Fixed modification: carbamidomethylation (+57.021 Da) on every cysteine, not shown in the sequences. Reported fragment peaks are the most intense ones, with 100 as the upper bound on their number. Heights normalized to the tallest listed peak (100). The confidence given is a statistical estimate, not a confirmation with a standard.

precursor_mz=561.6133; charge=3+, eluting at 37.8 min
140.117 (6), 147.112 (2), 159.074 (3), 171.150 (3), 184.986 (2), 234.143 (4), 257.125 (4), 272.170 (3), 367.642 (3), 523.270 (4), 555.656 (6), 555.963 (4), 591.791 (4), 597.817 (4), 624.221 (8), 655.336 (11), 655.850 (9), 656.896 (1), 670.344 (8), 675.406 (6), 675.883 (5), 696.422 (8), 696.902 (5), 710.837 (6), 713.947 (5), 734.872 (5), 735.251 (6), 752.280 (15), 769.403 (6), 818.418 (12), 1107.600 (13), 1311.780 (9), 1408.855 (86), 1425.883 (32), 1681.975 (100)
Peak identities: [(272.17, "y2"), (523.27, "y4"), (670.34, "y5"), (769.40, "y6"), (1107.60, "y9"), (597.82, "y10++"), (655.34, "y11++"), (159.07, "b2"), (710.84, "y12-NH3++")]
ID: TGSQDSPLQVFHNPR
How sure: highly likely
Chemical formula: C72H111N23O24 | Bond coverage: 8 of 14 | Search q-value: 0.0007 | Observed mass: 1681.818 Da

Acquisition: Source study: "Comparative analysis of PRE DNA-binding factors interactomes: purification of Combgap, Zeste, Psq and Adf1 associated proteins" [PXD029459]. Sample origin: Drosophila melanogaster. Sample details: strain: S2 cells; material: nuclear extract; extract: immunoprecipitation eluate. Digested with trypsin. The measurements were made on Orbitrap Fusion Lumos.